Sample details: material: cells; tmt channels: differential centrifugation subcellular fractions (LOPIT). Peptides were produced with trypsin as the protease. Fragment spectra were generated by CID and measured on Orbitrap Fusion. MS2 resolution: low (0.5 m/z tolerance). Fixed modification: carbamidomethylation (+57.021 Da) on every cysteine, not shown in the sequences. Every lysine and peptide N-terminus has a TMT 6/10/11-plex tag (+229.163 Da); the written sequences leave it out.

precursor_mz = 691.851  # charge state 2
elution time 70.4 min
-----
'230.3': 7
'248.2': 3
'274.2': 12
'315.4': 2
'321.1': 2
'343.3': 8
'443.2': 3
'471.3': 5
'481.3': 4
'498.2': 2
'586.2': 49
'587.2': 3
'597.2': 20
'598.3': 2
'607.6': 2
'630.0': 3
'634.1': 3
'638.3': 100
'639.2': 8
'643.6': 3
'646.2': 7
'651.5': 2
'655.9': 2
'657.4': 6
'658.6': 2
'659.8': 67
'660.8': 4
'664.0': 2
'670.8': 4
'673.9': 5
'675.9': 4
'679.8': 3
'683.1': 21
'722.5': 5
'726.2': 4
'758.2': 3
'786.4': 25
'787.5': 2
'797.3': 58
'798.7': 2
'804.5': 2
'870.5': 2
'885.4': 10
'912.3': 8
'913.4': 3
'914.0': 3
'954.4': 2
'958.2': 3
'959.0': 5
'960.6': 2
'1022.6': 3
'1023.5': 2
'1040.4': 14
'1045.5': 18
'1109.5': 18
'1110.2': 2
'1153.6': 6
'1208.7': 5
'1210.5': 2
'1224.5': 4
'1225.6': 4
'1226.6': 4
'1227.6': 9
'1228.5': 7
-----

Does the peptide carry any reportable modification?
No modification to report.

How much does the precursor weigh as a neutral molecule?
Applying (m/z − 1.00728) × 2 yields 1381.687 Da.

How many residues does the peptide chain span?
A total of 9 residues.

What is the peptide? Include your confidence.
1) LQDAEVCYR	0.99

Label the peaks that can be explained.
y_6+ (797.3); b_3+ (586.2); b_5+ (786.4); parent-H2O++ (683.1); y_4+ (597.2); b_7+ (1045.5); y_8+ (1040.4); b_6+ (885.4); b_1+ (343.3); y_7+ (912.3); b_4+ (657.4); b_2+ (471.3); y_7+ isotope (913.4); b_3+ isotope (587.2); a_1+ (315.4); y_3+ (498.2); y_2-NH3+ (321.1); y_4+ isotope (598.3); b_5+ isotope (787.5)

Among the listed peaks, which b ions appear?
b1, b2, b3, b4, b5, b6 and b7.

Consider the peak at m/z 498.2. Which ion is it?
The ion y_3+ gives the peak at m/z 498.2; it corresponds to the last 3 residues (CYR), charge 1+.

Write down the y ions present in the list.
y3, y4, y6, y7 and y8.